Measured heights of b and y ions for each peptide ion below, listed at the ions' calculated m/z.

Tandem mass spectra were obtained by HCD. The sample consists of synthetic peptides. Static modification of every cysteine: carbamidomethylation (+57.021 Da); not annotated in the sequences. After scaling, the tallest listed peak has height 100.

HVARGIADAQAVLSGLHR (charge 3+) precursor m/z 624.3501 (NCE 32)
Mz 510.273 Int 100 <b10++>
Mz 545.791 Int 100 <b11++>
Mz 682.399 Int 79 <y6>
Mz 569.315 Int 65 <y5>
Mz 781.468 Int 42 <y7>
Mz 852.505 Int 41 <y8>
Mz 410.725 Int 35 <b8++>
Mz 446.243 Int 23 <b9++>
Mz 891.480 Int 23 <b9>
Mz 482.283 Int 21 <y4>
Mz 595.325 Int 21 <b12++>
Mz 820.442 Int 20 <b8>
Mz 175.119 Int 19 <y1>
Mz 817.958 Int 17 <y16++>
Mz 1090.575 Int 15 <b11>
Mz 237.135 Int 14 <b2>
Mz 867.492 Int 11 <y17++>
Mz 1019.538 Int 10 <b10>
Mz 312.178 Int 6 <y2>
Mz 341.703 Int 6 <y6++>
Mz 980.564 Int 6 <y9>
Mz 1189.644 Int 6 <b12>
Mz 285.161 Int 5 <y5++>
Mz 353.211 Int 5 <b7++>
Mz 651.867 Int 5 <b13++>
Mz 1051.601 Int 5 <y10>
Mz 317.693 Int 3 <b6++>
Mz 391.238 Int 3 <y7++>
Mz 426.756 Int 3 <y8++>
Mz 705.415 Int 3 <b7>
Mz 241.645 Int 2 <y4++>
Mz 425.262 Int 2 <y3>
Mz 464.273 Int 2 <b4>
Mz 695.383 Int 2 <b14++>

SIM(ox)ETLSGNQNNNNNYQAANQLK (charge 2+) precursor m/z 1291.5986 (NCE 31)
Mz 644.373 Int 100 <y6>
Mz 573.336 Int 74 <y5>
Mz 502.298 Int 66 <y4>
Mz 772.431 Int 37 <y7>
Mz 935.495 Int 37 <y8>
Mz 1505.709 Int 34 <y13>
Mz 1049.537 Int 31 <y9>
Mz 1391.666 Int 31 <y12>
Mz 348.159 Int 29 <b3>
Mz 578.249 Int 23 <b5>
Mz 1163.580 Int 23 <y10>
Mz 260.197 Int 15 <y2>
Mz 1277.623 Int 15 <y11>
Mz 388.255 Int 12 <y3>
Mz 1804.832 Int 12 <y16>
Mz 1891.864 Int 10 <y17>
Mz 201.123 Int 9 <b2>
Mz 477.201 Int 9 <b4>

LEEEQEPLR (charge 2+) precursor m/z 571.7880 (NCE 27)
Mz 900.442 Int 100 <y7>
Mz 243.134 Int 63 <b2>
Mz 385.256 Int 41 <y3>
Mz 771.400 Int 29 <y6>
Mz 642.357 Int 26 <y5>
Mz 514.298 Int 21 <y4>
Mz 1029.485 Int 18 <y8>
Mz 372.177 Int 11 <b3>
Mz 175.119 Int 7 <y1>
Mz 501.219 Int 6 <b4>
Mz 450.725 Int 4 <y7++>
Mz 758.320 Int 4 <b6>
Mz 515.246 Int 3 <y8++>
Mz 629.278 Int 3 <b5>
Mz 321.682 Int 2 <y5++>
Mz 288.203 Int 1 <y2>

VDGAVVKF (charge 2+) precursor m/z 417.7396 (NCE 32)
Mz 294.181 Int 100 <y2>
Mz 343.161 Int 92 <b4>
Mz 215.103 Int 44 <b2>
Mz 735.404 Int 37 <y7>
Mz 393.250 Int 33 <y3>
Mz 620.377 Int 24 <y6>
Mz 272.124 Int 22 <b3>
Mz 442.230 Int 18 <b5>
Mz 166.086 Int 17 <y1>
Mz 492.318 Int 12 <y4>
Mz 563.355 Int 3 <y5>
Mz 282.181 Int 1 <y5++>

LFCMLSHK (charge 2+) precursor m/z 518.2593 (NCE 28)
Mz 775.359 Int 100 <y6>
Mz 461.717 Int 45 <y7++>
Mz 388.183 Int 27 <y6++>
Mz 615.328 Int 25 <y5>
Mz 261.160 Int 24 <b2>
Mz 922.427 Int 23 <y7>
Mz 371.204 Int 13 <y3>
Mz 421.190 Int 12 <b3>
Mz 484.288 Int 11 <y4>
Mz 284.172 Int 7 <y2>
Mz 147.113 Int 5 <y1>
Mz 552.231 Int 2 <b4>
Mz 889.406 Int 1 <b7>

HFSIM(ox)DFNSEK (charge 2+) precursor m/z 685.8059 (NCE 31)
Mz 285.135 Int 100 <b2>
Mz 1086.477 Int 43 <y9>
Mz 624.299 Int 20 <y5>
Mz 1233.546 Int 19 <y10>
Mz 147.113 Int 15 <y1>
Mz 747.313 Int 15 <b6>
Mz 363.187 Int 14 <y3>
Mz 477.230 Int 12 <y4>
Mz 739.326 Int 11 <y6>
Mz 886.361 Int 11 <y7>
Mz 276.155 Int 8 <y2>
Mz 372.167 Int 8 <b3>
Mz 999.445 Int 7 <y8>
Mz 485.251 Int 6 <b4>
Mz 894.381 Int 6 <b7>
Mz 1008.424 Int 6 <b8>
Mz 632.286 Int 5 <b5>
Mz 1224.499 Int 4 <b10>
Mz 548.232 Int 3 <b9++>
Mz 1095.456 Int 3 <b9>
Mz 500.226 Int 2 <y8++>
Mz 617.276 Int 2 <y10++>

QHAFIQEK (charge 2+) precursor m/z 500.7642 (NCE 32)
Mz 735.404 Int 100 <y6>
Mz 664.366 Int 50 <y5>
Mz 436.735 Int 38 <y7++>
Mz 517.298 Int 36 <y4>
Mz 147.113 Int 32 <y1>
Mz 276.155 Int 31 <y2>
Mz 404.214 Int 26 <y3>
Mz 266.125 Int 15 <b2>
Mz 597.314 Int 9 <b5>
Mz 337.162 Int 7 <b3>
Mz 484.230 Int 7 <b4>
Mz 872.462 Int 5 <y7>
Mz 854.416 Int 3 <b7>

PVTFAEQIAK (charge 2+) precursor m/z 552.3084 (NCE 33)
Mz 907.488 Int 100 <y8>
Mz 197.128 Int 73 <b2>
Mz 659.372 Int 31 <y6>
Mz 806.441 Int 30 <y7>
Mz 298.176 Int 26 <b3>
Mz 1006.557 Int 21 <y9>
Mz 218.150 Int 20 <y2>
Mz 147.113 Int 17 <y1>
Mz 331.234 Int 16 <y3>
Mz 459.293 Int 16 <y4>
Mz 588.335 Int 15 <y5>
Mz 645.324 Int 7 <b6>
Mz 773.383 Int 7 <b7>
Mz 445.245 Int 5 <b4>
Mz 516.282 Int 5 <b5>
Mz 330.190 Int 2 <y6++>
Mz 403.724 Int 1 <y7++>
Mz 454.248 Int 1 <y8++>
Mz 886.467 Int 1 <b8>

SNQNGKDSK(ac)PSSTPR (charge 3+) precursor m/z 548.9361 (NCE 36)
Mz 644.336 Int 100 <y6>
Mz 547.283 Int 23 <y5>
Mz 322.672 Int 19 <y6++>
Mz 460.251 Int 12 <y4>
Mz 202.082 Int 9 <b2>
Mz 831.359 Int 9 <b8>
Mz 1016.501 Int 8 <y9>
Mz 901.474 Int 6 <y8>
Mz 601.312 Int 5 <y11++>
Mz 744.327 Int 5 <b7>
Mz 272.172 Int 4 <y2>
Mz 658.334 Int 3 <y12++>
Mz 175.119 Int 2 <y1>
Mz 330.141 Int 2 <b3>
Mz 373.219 Int 2 <y3>
Mz 572.801 Int 2 <y10++>
Mz 629.300 Int 2 <b6>
Mz 1001.465 Int 2 <b9>